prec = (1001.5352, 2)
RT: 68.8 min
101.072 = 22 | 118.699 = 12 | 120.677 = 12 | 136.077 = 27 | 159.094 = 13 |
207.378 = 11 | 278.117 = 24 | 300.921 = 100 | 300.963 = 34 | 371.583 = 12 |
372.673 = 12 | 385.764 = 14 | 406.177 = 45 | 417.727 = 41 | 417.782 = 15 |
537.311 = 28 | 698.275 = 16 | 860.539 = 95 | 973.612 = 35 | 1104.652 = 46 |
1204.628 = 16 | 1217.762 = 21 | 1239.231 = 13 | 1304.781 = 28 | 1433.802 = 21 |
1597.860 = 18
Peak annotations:
| m/z | ion |
|---|---|
| 537.311 | y4 |
| 860.539 | y7 |
| 973.612 | y8 |
| 1104.652 | y9 |
| 1217.762 | y10 |
| 1304.781 | y11 |
| 1433.802 | y12 |
| 278.117 | b2 |
| 406.177 | b3 |
| 698.275 | b5 |
| 101.072 | Imm-Q |
| 136.077 | Imm-Y |
What it could be:
1) YNQYESIMLPLINYLK (0.99)
PTMs: none | Molecular formula: C94H144N20O26S | Theoretical neutral mass: 2001.0281 Da | Precursor error: +13.8 ppm | Share of listed intensity explained: 56% | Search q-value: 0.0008 | Stretches of unproven order: Y1-N2, P10-I12, N13-K16

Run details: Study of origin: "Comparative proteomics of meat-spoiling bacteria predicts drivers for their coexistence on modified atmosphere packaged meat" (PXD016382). Conditions of this sample: material: bacterial cells; medium: meat simulation medium; time: exponential growth phase. Protein cleavage by trypsin. Instrument and fragmentation method: Q Exactive HF-X, HCD.